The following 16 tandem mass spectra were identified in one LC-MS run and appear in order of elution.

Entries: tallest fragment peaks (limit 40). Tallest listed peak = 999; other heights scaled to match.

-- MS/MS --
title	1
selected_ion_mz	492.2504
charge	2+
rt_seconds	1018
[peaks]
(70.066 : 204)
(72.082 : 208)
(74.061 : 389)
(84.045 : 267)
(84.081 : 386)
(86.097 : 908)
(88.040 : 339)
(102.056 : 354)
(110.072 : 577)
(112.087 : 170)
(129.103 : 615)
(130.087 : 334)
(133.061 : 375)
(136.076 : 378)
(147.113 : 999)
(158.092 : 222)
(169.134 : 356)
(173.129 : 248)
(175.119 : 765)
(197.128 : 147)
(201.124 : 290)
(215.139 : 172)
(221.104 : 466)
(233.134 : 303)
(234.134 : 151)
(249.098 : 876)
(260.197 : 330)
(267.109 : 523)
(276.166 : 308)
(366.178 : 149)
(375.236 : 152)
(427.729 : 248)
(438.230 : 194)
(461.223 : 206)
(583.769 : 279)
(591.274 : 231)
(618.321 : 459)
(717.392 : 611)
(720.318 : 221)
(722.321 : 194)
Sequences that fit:
* EHVNESIR | 0.98
What each peak is: 72.082 (immonium V) | 84.045 (immonium E-18) | 86.097 (immonium L/I) | 102.056 (a1) | 110.072 (immonium H) | 112.087 (immonium R-17) | 158.092 (y1-17) | 173.129 (int(SI-28)) | 175.119 (y1) | 201.124 (int(SI)) | 249.098 (b2-18) | 267.109 (b2) | 366.178 (b3) | 375.236 (y3) | 427.729 (y7(2+)) | 618.321 (y5) | 717.392 (y6)

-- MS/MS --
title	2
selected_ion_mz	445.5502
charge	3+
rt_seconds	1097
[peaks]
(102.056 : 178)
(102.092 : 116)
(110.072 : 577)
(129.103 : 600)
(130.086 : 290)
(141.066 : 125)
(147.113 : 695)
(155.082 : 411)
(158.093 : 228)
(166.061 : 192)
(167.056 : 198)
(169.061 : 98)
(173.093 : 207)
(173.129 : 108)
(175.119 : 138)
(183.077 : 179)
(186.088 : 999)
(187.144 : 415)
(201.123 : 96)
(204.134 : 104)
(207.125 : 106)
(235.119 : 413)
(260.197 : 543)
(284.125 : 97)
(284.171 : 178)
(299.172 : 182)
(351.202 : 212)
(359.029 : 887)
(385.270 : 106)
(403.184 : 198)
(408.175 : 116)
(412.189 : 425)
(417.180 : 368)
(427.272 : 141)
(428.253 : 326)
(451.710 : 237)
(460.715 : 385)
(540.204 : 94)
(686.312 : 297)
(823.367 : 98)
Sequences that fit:
* EATIPHGTDEHK | 0.90
What each peak is: 102.056 (a1) | 110.072 (immonium H) | 129.103 (y1-18) | 130.086 (y1-17) | 147.113 (y1) | 173.093 (a2) | 183.077 (b2-18) | 284.125 (b3-18) | 284.171 (y2) | 403.184 (y7-18(2+)) | 412.189 (y7(2+)) | 451.710 (y8-18(2+)) | 460.715 (y8(2+)) | 686.312 (y6) | 823.367 (y7)

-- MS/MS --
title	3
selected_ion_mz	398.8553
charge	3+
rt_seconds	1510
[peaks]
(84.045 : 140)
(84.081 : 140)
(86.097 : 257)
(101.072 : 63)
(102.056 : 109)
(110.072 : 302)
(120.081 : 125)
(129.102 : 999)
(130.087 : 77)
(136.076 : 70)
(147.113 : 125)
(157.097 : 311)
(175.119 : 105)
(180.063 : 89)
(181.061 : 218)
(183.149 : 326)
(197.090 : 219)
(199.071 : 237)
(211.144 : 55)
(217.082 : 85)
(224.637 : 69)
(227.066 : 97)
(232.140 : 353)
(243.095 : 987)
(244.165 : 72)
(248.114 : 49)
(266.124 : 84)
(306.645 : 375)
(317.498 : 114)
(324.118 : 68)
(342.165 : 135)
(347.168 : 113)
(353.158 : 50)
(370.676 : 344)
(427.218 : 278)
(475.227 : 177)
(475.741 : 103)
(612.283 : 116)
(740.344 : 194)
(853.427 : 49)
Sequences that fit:
* EDPLGAHQDGR | 0.99
What each peak is: 84.045 (immonium E-18) | 86.097 (immonium L/I) | 101.072 (immonium Q) | 102.056 (a1) | 110.072 (immonium H) | 175.119 (y1) | 183.149 (int(PL-28)) | 211.144 (int(PL)) | 217.082 (a2) | 227.066 (b2-18) | 232.140 (y2) | 266.124 (int(HQ)) | 306.645 (y5(2+)) | 317.498 (y9(3+)) | 324.118 (b3-18) | 342.165 (y6(2+)) | 347.168 (y3) | 370.676 (y7(2+)) | 427.218 (y8(2+)) | 475.227 (y4) | 475.741 (y9(2+)) | 612.283 (y5) | 740.344 (y7) | 853.427 (y8)

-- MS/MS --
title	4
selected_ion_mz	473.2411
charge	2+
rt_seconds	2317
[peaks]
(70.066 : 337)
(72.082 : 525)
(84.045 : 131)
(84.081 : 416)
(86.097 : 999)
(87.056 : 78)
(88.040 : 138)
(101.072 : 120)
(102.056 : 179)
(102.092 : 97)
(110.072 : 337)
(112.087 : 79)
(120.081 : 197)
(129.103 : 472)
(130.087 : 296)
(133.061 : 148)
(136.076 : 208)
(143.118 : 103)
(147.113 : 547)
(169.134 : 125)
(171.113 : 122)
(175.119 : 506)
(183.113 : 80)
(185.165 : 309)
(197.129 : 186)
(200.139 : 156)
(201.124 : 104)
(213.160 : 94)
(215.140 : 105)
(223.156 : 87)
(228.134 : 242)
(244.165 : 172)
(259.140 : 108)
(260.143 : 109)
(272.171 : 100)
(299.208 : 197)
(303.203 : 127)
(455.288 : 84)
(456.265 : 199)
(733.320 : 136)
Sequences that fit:
* VLMDENPK | 0.90
What each peak is: 70.066 (immonium P) | 72.082 (immonium V) | 84.045 (immonium E-18) | 84.081 (immonium K-17) | 86.097 (immonium L/I) | 87.056 (immonium N) | 88.040 (immonium D) | 102.056 (immonium E) | 129.103 (y1-18) | 130.087 (y1-17) | 147.113 (y1) | 185.165 (a2) | 213.160 (b2) | 244.165 (y2) | 733.320 (y6)

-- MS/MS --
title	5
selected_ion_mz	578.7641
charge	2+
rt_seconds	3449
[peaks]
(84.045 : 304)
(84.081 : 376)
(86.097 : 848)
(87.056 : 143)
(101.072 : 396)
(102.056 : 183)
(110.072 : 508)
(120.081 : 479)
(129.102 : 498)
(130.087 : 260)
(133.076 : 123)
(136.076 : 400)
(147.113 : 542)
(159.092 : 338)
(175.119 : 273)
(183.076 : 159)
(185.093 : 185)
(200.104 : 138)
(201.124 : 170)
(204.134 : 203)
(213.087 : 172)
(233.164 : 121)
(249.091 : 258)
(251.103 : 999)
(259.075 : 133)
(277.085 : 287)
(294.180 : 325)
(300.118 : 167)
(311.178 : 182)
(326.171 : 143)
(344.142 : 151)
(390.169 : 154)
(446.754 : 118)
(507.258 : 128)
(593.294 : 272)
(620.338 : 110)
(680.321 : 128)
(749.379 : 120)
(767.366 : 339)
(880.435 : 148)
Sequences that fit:
* M(+15.99)EISSPSDFK | 0.99
What each peak is: 84.045 (immonium E-18) | 84.081 (immonium K-17) | 86.097 (immonium L/I) | 102.056 (immonium E) | 120.081 (immonium F) | 129.102 (y1-18) | 130.087 (y1-17) | 147.113 (y1) | 213.087 (b2-64) | 249.091 (a2) | 259.075 (b2-18) | 277.085 (b2) | 294.180 (y2) | 300.118 (int(PSD)) | 326.171 (b3-64) | 390.169 (b3) | 593.294 (y5) | 680.321 (y6) | 767.366 (y7) | 880.435 (y8)

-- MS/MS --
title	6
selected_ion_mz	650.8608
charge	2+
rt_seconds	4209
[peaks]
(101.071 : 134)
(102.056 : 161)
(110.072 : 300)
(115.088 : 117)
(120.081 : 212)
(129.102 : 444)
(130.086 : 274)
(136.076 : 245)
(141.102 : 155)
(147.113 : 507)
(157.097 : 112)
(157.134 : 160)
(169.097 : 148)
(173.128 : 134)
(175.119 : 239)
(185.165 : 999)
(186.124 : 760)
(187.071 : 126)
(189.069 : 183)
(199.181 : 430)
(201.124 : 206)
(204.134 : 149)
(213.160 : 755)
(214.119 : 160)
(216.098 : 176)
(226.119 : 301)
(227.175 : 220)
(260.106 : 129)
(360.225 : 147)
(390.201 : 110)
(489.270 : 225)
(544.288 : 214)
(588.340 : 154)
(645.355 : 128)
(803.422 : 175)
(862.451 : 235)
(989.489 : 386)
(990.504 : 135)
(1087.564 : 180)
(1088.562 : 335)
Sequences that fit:
* LVVGESQVENVK | 0.99
What each peak is: 101.071 (immonium Q) | 102.056 (immonium E) | 129.102 (y1-18) | 130.086 (y1-17) | 147.113 (y1) | 185.165 (a2) | 213.160 (b2) | 360.225 (y3) | 489.270 (y4) | 588.340 (y5) | 803.422 (y7) | 989.489 (y9) | 1088.562 (y10)

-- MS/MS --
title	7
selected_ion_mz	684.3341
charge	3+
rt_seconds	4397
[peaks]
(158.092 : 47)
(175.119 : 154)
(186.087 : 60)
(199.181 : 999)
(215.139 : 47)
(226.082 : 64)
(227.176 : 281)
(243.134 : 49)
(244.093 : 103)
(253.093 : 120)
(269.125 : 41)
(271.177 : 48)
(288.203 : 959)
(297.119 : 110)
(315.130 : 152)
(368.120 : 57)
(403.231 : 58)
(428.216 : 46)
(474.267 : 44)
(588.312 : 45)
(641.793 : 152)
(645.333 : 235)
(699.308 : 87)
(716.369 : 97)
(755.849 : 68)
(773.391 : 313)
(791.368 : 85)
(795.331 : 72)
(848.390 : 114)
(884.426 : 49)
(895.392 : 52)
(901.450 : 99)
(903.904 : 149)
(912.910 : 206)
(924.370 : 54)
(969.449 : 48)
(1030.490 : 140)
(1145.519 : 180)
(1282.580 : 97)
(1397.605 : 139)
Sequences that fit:
* LIENAIDHDEQGAGNADLR | 0.99
What each peak is: 158.092 (y1-17) | 175.119 (y1) | 186.087 (int(NA)) | 199.181 (a2) | 215.139 (int(IE-28)) | 226.082 (int(EN-18)) | 227.176 (b2) | 243.134 (int(IE)) | 244.093 (int(EN)) | 253.093 (int(DH)) | 271.177 (y2-17) | 288.203 (y2) | 297.119 (int(ENA-18)) | 315.130 (int(ENA)) | 368.120 (int(DHD)) | 403.231 (y3) | 428.216 (int(IENA)) | 474.267 (y4) | 588.312 (y5) | 641.793 (y12(2+)) | 645.333 (y6) | 699.308 (y13(2+)) | 716.369 (y7) | 755.849 (y14(2+)) | 773.391 (y8) | 791.368 (y15(2+)) | 848.390 (y16(2+)) | 884.426 (y9-17) | 901.450 (y9) | 903.904 (y17-18(2+)) | 912.910 (y17(2+)) | 969.449 (y18(2+)) | 1030.490 (y10) | 1145.519 (y11) | 1282.580 (y12) | 1397.605 (y13)

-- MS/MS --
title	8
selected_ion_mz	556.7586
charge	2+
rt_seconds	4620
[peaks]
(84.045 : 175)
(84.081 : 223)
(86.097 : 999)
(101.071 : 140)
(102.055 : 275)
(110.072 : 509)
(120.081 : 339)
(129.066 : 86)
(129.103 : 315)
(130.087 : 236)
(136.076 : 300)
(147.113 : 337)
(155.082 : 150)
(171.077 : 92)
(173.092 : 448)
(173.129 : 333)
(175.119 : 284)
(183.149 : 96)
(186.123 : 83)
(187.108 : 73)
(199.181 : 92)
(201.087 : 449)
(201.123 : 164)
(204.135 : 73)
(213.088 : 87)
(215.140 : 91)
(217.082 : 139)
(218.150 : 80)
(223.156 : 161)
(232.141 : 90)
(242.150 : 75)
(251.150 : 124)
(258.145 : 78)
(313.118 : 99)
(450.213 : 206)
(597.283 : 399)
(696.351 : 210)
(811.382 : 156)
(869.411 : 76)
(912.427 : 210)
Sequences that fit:
* AETDVFSGMR | 0.99
What each peak is: 84.045 (immonium E-18) | 102.055 (immonium E) | 120.081 (immonium F) | 173.092 (a2) | 175.119 (y1) | 201.087 (b2) | 450.213 (y4) | 597.283 (y5) | 696.351 (y6) | 811.382 (y7) | 912.427 (y8)

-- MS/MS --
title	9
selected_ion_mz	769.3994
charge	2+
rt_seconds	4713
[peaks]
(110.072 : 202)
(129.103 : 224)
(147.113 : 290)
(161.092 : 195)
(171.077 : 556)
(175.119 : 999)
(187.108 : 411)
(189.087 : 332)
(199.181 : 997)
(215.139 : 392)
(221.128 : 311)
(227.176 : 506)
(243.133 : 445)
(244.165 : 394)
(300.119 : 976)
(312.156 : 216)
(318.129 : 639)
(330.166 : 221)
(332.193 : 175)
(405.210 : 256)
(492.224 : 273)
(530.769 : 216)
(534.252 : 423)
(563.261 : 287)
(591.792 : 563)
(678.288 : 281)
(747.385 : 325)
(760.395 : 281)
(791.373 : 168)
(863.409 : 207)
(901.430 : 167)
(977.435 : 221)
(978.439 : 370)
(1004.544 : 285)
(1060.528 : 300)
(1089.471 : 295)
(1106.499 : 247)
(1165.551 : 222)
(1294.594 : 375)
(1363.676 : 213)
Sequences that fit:
* LIETYIRDETER | 0.90
What each peak is: 175.119 (y1) | 199.181 (a2) | 227.176 (b2) | 405.210 (y3) | 534.252 (y4) | 591.792 (y9(2+)) | 760.395 (parent-18(2+)) | 901.430 (y7-17) | 1004.544 (b8) | 1165.551 (y9-17) | 1294.594 (y10-17) | 1363.676 (b11)
Likely interfering peptide: TSEIQDALDAC(+57.02)NAK (2+), giving 147.113 (y1) | 189.087 (b2) | 318.129 (b3) | 332.193 (y3) | 492.224 (y4) | 563.261 (y5) | 678.288 (y6) | 791.373 (y7) | 977.435 (y9)

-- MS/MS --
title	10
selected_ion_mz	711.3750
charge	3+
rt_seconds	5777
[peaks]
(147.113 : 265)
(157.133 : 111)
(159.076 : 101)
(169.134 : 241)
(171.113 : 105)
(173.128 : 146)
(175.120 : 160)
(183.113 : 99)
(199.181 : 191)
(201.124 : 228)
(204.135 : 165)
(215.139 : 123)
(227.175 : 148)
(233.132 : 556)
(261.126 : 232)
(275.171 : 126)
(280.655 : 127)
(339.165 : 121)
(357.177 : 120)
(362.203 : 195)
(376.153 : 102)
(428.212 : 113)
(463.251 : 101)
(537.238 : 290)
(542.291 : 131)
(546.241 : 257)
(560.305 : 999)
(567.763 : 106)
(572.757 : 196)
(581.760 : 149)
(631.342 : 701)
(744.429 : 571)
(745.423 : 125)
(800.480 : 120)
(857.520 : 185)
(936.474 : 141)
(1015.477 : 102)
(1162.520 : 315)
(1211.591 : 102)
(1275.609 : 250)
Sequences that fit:
* M(+15.99)LDSVDRGNSALIIAPTSAGK | 0.99
What each peak is: 147.113 (y1) | 159.076 (int(SA)) | 199.181 (int(LI-28)) | 204.135 (y2) | 227.175 (int(LI)) | 233.132 (a2) | 261.126 (b2) | 275.171 (y3) | 280.655 (y6(2+)) | 357.177 (int(APTS)) | 362.203 (y4) | 376.153 (b3) | 463.251 (y5) | 537.238 (b10-18(2+)) | 542.291 (y6-18) | 546.241 (b10(2+)) | 560.305 (y6) | 572.757 (b11-18(2+)) | 581.760 (b11(2+)) | 631.342 (y7) | 744.429 (y8) | 857.520 (y9) | 1162.520 (b11) | 1275.609 (b12)

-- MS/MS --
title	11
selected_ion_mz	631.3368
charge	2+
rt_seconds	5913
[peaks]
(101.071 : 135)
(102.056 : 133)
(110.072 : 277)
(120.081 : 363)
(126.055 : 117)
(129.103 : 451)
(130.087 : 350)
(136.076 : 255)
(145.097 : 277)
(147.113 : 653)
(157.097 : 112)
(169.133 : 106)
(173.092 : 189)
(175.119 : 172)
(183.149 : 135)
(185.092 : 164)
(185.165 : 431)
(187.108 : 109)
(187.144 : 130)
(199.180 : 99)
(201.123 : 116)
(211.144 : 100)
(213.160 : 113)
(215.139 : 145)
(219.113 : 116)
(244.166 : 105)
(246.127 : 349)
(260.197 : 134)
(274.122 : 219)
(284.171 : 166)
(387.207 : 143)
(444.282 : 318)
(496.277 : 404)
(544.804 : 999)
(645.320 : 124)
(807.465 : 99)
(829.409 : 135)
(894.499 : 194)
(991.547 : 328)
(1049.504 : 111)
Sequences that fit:
* LVDEFFQVHK | 0.90
What each peak is: 101.071 (immonium Q) | 102.056 (immonium E) | 110.072 (immonium H) | 120.081 (immonium F) | 129.103 (y1-18) | 130.087 (y1-17) | 147.113 (y1) | 185.165 (a2) | 213.160 (b2) | 284.171 (y2) | 1049.504 (y8)

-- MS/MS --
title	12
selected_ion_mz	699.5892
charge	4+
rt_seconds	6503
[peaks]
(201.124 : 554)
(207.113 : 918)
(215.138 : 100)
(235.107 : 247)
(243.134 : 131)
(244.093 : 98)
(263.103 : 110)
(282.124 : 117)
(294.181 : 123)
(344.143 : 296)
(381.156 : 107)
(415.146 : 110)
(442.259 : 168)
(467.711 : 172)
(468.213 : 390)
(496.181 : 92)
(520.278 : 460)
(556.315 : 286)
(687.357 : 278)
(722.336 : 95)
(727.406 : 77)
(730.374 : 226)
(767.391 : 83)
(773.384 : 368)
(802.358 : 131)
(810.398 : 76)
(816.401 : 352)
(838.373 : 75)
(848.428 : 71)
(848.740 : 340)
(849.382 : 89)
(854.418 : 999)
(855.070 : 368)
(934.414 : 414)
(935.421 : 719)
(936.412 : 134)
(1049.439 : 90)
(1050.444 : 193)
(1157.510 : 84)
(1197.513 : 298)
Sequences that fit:
* SFNEEEFRLNESSDIDRSPASPLR | 0.90
What each peak is: 207.113 (a2) | 235.107 (b2) | 244.093 (int(NE)) | 344.143 (int(DID)) | 442.259 (y8(2+)) | 556.315 (y10(2+)) | 687.357 (y18(3+)) | 727.406 (y7) | 730.374 (y19(3+)) | 773.384 (y20(3+)) | 816.401 (y21(3+)) | 854.418 (y22(3+)) | 1197.513 (b21-17(2+))

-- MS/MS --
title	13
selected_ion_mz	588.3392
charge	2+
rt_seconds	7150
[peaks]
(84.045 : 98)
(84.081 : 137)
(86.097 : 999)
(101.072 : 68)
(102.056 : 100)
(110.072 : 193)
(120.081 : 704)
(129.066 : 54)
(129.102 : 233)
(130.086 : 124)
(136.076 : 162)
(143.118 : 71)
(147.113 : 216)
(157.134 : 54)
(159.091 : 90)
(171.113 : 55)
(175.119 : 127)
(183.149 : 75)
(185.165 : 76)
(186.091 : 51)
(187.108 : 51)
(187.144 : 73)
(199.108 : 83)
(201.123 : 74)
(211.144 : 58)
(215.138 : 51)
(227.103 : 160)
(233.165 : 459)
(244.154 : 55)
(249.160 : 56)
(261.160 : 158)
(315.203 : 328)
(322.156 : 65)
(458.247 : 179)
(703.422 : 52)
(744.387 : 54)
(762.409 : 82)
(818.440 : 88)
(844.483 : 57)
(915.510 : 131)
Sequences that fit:
* LFADSLTLPAK | 0.90
What each peak is: 84.081 (immonium K-17) | 86.097 (immonium L/I) | 120.081 (immonium F) | 129.102 (y1-18) | 130.086 (y1-17) | 147.113 (y1) | 183.149 (int(LP-28)) | 187.144 (int(LT-28)) | 201.123 (y2-17) | 211.144 (int(LP)) | 215.138 (int(LT)) | 233.165 (a2) | 261.160 (b2) | 315.203 (y3) | 844.483 (y8) | 915.510 (y9)

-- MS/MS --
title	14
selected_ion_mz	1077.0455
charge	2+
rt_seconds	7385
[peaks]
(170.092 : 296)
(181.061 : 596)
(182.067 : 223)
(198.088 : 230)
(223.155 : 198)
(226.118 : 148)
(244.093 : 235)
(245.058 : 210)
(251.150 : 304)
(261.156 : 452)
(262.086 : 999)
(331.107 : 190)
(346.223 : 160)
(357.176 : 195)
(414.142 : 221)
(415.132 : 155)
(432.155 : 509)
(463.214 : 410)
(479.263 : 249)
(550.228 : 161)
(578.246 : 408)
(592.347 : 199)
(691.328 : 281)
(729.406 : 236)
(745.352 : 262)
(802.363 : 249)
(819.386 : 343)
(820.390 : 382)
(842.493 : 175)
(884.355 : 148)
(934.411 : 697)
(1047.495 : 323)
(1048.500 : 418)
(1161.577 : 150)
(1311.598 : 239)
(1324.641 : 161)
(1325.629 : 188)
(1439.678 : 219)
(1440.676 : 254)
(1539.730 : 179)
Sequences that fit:
* HLIDLHIINTVNGYC(+57.02)DGAK | 0.90
What each peak is: 223.155 (a2) | 251.150 (b2) | 346.223 (b3-18) | 479.263 (b4) | 550.228 (y5) | 592.347 (b5) | 729.406 (b6) | 842.493 (b7) | 884.355 (y8) | 1311.598 (y12)

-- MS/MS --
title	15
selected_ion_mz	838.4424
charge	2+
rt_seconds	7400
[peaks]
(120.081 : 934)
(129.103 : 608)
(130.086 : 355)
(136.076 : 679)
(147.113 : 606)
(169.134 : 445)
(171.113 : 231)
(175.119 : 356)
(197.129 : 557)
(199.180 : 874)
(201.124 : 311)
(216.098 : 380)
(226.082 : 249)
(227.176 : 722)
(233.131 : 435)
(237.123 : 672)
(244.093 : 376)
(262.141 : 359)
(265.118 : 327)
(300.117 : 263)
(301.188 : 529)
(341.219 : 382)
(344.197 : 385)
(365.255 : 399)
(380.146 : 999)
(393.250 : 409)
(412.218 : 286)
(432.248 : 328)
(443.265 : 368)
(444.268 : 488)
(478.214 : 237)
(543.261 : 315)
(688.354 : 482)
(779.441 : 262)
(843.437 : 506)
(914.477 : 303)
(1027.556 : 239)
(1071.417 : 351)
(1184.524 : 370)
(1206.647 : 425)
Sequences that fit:
* TYDVGIIAPM(+15.99)IGQPGK | 0.90
What each peak is: 129.103 (y1-18) | 130.086 (y1-17) | 136.076 (immonium Y) | 147.113 (y1) | 237.123 (a2) | 265.118 (b2) | 301.188 (y3) | 380.146 (b3) | 412.218 (y4-17) | 543.261 (int(PM(+15.99)IGQ)) | 779.441 (y8-64) | 843.437 (y8) | 914.477 (y9) | 1027.556 (y10)

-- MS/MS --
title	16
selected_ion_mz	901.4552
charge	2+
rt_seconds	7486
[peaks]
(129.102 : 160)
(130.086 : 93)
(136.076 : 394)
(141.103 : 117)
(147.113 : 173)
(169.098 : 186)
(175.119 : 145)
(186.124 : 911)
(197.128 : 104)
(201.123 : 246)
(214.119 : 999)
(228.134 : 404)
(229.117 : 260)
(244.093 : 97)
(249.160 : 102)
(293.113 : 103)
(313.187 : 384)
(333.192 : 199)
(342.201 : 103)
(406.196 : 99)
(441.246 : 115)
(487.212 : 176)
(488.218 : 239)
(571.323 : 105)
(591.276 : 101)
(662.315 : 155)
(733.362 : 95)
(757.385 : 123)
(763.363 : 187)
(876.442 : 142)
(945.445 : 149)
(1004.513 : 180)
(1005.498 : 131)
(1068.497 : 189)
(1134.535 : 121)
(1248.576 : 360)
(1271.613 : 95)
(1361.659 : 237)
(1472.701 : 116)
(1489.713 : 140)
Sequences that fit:
* NVVQINEELTAEEWK | 0.99
What each peak is: 129.102 (y1-18) | 130.086 (y1-17) | 147.113 (y1) | 186.124 (a2) | 214.119 (b2) | 228.134 (int(VQ)) | 244.093 (int(NE)) | 313.187 (b3) | 333.192 (y2) | 441.246 (b4) | 591.276 (y4) | 662.315 (y5) | 763.363 (y6) | 876.442 (y7) | 1005.498 (y8) | 1134.535 (y9) | 1248.576 (y10) | 1361.659 (y11) | 1472.701 (y12-17) | 1489.713 (y12)

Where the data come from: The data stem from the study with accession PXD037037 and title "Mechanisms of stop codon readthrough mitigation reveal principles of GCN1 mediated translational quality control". The study covers Caenorhabditis elegans and Homo sapiens. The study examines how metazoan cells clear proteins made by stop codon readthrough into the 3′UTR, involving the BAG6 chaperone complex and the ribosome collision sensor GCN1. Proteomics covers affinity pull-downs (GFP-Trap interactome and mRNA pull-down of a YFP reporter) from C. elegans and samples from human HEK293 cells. Digestion protease: trypsin. The spectra come from Q Exactive HF, and fragmentation was by HCD.